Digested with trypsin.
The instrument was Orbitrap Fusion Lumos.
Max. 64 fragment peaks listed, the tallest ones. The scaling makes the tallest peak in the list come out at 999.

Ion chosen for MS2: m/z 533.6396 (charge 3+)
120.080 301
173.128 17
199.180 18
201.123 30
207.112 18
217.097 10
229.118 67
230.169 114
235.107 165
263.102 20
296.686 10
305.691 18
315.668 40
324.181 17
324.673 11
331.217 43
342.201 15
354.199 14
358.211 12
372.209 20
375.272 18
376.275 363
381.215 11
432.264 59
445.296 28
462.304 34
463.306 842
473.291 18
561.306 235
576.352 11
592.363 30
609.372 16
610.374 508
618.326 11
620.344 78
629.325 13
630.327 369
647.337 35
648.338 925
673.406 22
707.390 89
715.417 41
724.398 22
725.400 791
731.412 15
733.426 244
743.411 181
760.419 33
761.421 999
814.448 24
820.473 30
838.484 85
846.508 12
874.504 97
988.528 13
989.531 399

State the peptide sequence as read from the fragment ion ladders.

For precursor m/z 533.6396 and charge 3+: neutral mass 1597.897 Da.

For the y series, read from the C-terminus and start from water plus a proton (19.018):
y1 376.275: +357.257 = K(+229.16)
y2 463.306: +87.031 = S
y3 610.374: +147.068 = F
y4 725.400: +115.026 = D
y5 838.484: +113.084 = L/I
Last y ion to MH+: 760.42 = a gap (residues unknown)

b ions in order from the N-terminus, measured from a proton (1.007):
b1 331.217: +330.210 = T with the terminal +229.16
b2 432.264: +101.047 = T
b3 561.306: +129.042 = E
b4 648.338: +87.032 = S
b5 761.421: +113.083 = L/I
b6 874.504: +113.083 = L/I
b7 989.531: +115.027 = D
Interval from the last b ion to the full peptide (MH+ less H2O): 591.36 = a gap (residues unknown)

[TMT6plex]-TTESLIDFSK[TMT6plex] is the matched peptide, and its calculated mass is 1597.897 Da. Caveat: nothing in these steps tells L from I.

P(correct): 99%
Ions assigned: y1 376.275, y2 463.306, y3 610.374, y3^2 305.691, y4 725.400, y5 838.484, b1 331.217, b2 432.264, b3 561.306, b4 648.338, b5 761.421, b6 874.504, b7 989.531, y2-H2O 445.296, y3-H2O 592.363, y3-H2O^2 296.686, y4-H2O 707.390, y4-H2O^2 354.199, y5-H2O 820.473, b4-H2O 630.327, b5-H2O 743.411, a4 620.344, a5 733.426, a6 846.508, int(SL-CO) 173.128, int(SL) 201.123, int(FS-CO) 207.112, int(FS-H2O) 217.097, int(ID) 229.118, int(FS) 235.107, int(DF) 263.102, int(LID) 342.201, imm F 120.080, cleaved tag 230.169